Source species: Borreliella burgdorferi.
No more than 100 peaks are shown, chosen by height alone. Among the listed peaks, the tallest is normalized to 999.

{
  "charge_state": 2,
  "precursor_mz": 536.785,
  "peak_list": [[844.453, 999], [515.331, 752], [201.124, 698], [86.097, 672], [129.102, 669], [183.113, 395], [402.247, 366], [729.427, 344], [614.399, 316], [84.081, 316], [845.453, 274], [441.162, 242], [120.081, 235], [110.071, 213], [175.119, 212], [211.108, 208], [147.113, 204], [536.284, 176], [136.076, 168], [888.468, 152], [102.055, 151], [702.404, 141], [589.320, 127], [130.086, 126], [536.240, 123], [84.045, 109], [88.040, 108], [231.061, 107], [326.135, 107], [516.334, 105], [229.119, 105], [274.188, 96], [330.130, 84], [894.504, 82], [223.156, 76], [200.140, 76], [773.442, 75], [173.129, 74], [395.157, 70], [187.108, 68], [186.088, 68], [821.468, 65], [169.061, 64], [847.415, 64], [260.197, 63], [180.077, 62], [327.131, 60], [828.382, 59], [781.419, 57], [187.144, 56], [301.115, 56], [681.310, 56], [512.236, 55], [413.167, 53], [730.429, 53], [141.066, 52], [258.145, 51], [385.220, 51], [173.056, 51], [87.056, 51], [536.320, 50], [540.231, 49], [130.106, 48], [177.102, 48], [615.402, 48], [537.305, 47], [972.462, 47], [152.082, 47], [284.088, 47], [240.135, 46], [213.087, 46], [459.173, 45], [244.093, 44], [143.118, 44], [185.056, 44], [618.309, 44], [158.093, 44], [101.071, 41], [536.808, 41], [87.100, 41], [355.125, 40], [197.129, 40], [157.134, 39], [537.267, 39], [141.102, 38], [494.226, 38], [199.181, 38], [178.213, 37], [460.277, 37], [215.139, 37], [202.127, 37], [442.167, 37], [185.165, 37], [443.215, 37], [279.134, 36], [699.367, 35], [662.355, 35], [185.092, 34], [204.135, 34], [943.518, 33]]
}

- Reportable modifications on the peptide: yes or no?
  Yes, this peptide has deamidation on N2 and deamidation on N3.

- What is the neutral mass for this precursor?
  1071.555 Da, the result of (m/z minus 1.00728) times 2.

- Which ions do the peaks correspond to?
  y_1	175.119
y_3	402.247
y_4	515.331
y_6	729.427
y_7	844.453
b_2	229.119
b_4	443.215
y_1-NH3	158.093
y_3-NH3	385.220
b_2-H2O	211.108
b_3-H2O	326.135
b_5-H2O	540.231
a_2	201.124
internal N(+0.98)N(+0.98)	231.061
internal N(+0.98)N(+0.98)V	330.130
L/I immonium	86.097
N immonium	87.056
D immonium	88.040
L/I immonium 13C	87.100
a_2 13C	202.127
y_4 13C	516.334
y_6 13C	730.429
y_7 13C	845.453

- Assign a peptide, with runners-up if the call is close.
  LN(+0.98)N(+0.98)VDLINR
Match confidence: 0.99
Other possibilities: none